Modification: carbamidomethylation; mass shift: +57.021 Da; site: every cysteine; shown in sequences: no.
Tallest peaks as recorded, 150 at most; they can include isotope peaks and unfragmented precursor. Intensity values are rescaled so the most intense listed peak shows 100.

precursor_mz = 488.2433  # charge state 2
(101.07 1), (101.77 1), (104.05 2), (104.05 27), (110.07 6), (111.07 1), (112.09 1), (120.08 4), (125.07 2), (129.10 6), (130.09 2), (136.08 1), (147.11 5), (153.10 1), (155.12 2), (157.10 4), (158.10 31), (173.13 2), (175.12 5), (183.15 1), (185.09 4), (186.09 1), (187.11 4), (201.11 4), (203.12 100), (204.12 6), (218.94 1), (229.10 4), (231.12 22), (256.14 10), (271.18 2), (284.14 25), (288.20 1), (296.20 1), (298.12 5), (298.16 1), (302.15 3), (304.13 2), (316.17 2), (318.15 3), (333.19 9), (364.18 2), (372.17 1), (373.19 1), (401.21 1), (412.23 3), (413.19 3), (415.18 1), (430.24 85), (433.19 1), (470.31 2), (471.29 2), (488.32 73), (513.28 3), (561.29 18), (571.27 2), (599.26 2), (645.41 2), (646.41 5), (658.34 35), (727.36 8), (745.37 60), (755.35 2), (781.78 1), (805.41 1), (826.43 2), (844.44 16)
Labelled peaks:
| m/z | ion |
|---|---|
| 147.11 | y1 |
| 333.19 | y2 |
| 430.24 | y3 |
| 561.29 | y4 |
| 658.34 | y5 |
| 745.37 | y6 |
| 373.19 | y6^2 |
| 844.44 | y7 |
| 231.12 | b2 |
| 318.15 | b3 |
| 129.10 | y1-H2O |
| 130.09 | y1-NH3 |
| 316.17 | y2-NH3 |
| 412.23 | y3-H2O |
| 727.36 | y6-H2O |
| 364.18 | y6-H2O^2 |
| 826.43 | y7-H2O |
| 203.12 | a2 |
| 157.10 | int. SP-CO |
| 185.09 | int. SP |
| 187.11 | int. VS |
| 201.11 | int. PM-CO |
| 229.10 | int. PM |
| 256.14 | int. PW-CO |
| 284.14 | int. PW |
| 413.19 | int. SPMP |
| 415.18 | int. MPW |
| 104.05 | Imm-M |
| 204.12 | a2 isotope |
Candidate: MVSPMPWK, very high, 99%
Modified residues: none
Formula: C45H70N10O10S2
Monoisotopic mass: 974.4718 Da
Precursor mass error: +0.3 ppm
Share of listed intensity explained: 73%
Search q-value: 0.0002
Measured neutral mass: 974.472 Da

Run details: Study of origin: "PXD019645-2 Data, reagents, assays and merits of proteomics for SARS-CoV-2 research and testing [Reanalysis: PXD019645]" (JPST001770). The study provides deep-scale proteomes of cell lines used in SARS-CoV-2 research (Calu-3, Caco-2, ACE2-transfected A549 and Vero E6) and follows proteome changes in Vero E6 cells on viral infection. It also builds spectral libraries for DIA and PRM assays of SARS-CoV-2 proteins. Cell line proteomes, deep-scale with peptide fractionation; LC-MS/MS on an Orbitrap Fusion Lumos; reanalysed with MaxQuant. The sample was digested using trypsin. Acquisition instrument: Orbitrap Fusion Lumos.